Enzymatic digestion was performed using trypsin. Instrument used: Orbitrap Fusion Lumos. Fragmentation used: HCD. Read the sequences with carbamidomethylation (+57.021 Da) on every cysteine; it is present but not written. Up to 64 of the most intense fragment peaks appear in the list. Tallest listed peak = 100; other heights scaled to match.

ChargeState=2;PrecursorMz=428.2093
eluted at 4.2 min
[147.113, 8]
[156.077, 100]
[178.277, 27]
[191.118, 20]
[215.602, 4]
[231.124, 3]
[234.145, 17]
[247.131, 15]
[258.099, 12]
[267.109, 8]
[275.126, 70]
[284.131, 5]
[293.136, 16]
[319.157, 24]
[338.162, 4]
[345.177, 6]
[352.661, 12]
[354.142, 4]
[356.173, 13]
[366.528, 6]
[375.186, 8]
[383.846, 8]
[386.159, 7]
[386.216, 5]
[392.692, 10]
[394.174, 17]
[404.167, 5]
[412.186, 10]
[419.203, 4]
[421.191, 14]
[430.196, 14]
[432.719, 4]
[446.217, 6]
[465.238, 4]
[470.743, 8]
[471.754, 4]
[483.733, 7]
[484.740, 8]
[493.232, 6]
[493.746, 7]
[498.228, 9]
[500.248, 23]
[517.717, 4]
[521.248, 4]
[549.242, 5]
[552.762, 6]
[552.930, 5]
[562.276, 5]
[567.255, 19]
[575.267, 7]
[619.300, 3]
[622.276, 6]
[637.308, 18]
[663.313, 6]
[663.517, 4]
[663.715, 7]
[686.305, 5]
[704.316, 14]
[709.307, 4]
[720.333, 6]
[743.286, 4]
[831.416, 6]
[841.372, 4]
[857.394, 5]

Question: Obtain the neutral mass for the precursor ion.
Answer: 854.404 Da, obtained as 2 × (m/z − 1.00728).

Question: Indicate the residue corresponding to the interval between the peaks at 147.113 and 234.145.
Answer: A residue mass of 87.032, that of serine (S), matches the observed gap of 87.032.

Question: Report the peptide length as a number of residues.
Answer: A total of 7 residues.

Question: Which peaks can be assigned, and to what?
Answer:
319.157	y5(2+)
500.248	y4
191.118	a2
637.308	y5
234.145	y2
356.173	b3
392.692	y6(2+)
147.113	y1
386.159	internal HHE-H2O
345.177	y3-H2O
493.232	b4
622.276	b5
404.167	internal HHE
465.238	a4
419.203	precursor-H2O(2+)
338.162	b3-H2O
354.142	internal HES
709.307	b6
619.300	y5-H2O

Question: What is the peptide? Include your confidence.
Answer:
1. AFHHESK (confidence 0.99)